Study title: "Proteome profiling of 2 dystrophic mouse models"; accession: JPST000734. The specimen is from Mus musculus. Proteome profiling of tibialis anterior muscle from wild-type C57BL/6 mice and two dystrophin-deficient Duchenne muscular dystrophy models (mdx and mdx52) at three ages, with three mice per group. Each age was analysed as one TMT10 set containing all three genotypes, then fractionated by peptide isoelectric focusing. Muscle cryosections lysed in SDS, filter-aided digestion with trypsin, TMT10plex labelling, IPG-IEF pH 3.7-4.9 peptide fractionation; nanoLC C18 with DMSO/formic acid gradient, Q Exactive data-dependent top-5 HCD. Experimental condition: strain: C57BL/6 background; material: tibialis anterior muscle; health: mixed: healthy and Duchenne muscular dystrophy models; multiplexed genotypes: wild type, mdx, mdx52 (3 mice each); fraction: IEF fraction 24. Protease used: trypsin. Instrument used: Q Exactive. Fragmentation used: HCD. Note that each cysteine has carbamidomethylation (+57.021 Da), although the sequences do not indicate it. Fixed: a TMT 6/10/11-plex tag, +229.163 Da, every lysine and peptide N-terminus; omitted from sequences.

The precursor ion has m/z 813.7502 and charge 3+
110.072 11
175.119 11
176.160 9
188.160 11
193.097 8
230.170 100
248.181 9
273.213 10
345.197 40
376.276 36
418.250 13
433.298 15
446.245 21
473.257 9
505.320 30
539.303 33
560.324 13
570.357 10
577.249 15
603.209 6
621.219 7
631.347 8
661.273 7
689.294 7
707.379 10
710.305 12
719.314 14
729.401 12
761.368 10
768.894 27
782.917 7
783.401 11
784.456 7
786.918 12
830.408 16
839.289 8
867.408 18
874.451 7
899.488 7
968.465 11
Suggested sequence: DTPW[+31.9898]LPKEDCSDEK, probability 90%
Calculated mass: 2438.2244 Da; Error: +1.8 ppm; Explained intensity: 51%; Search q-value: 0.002; Protein match: Protein-arginine deiminase type-2 (Padi2, Q08642); Protein's organism: Mus musculus; Measured neutral mass: 2438.229 Da; Order not shown by the fragments: P3-W4, P6-E8, S11-D12
Peak identities: 376.28 is y(1); 505.32 is y(2); 707.38 is y(4); 867.41 is y(5); 783.40 is y(9)++; 345.20 is b(1); 446.25 is b(2); 761.37 is b(4); 874.45 is b(5); 729.40 is b(8)++; 786.92 is b(9)++; 418.25 is a(2); 230.17 is tag ion